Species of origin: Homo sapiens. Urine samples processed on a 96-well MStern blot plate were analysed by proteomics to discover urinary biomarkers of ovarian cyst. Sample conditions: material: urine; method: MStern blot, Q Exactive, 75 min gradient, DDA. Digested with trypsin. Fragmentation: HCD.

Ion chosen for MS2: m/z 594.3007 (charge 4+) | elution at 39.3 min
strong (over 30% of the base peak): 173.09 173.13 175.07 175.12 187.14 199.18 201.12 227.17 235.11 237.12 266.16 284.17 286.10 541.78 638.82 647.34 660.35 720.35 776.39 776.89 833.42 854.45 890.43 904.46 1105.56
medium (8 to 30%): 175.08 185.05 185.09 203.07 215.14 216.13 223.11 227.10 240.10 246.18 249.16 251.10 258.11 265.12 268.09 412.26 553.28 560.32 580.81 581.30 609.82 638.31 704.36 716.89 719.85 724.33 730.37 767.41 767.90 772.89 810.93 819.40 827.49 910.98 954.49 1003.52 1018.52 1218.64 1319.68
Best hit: DSTYSLSSTLTLSKADYEKHK
Confidence: high, 99%
Elemental formula: C103H164N26O38; Calculated mass: 2373.1700 Da; Cleavages seen: 16 of 20; Precursor neutral mass: 2373.174 Da
Peak identities: [(175.07, "a2"), (185.05, "b2-H2O"), (203.07, "b2"), (266.16, "y2-H2O"), (284.17, "y2"), (286.10, "b3-H2O"), (412.26, "y3"), (553.28, "y9++"), (609.82, "y10++"), (660.35, "y11++"), (704.36, "y5"), (716.89, "y12++"), (767.41, "y13++"), (810.93, "y14++"), (819.40, "y6"), (854.45, "y15++"), (890.43, "y7"), (910.98, "y16++"), (954.49, "y17++"), (1018.52, "y8"), (1105.56, "y9"), (1218.64, "y10"), (1319.68, "y11")]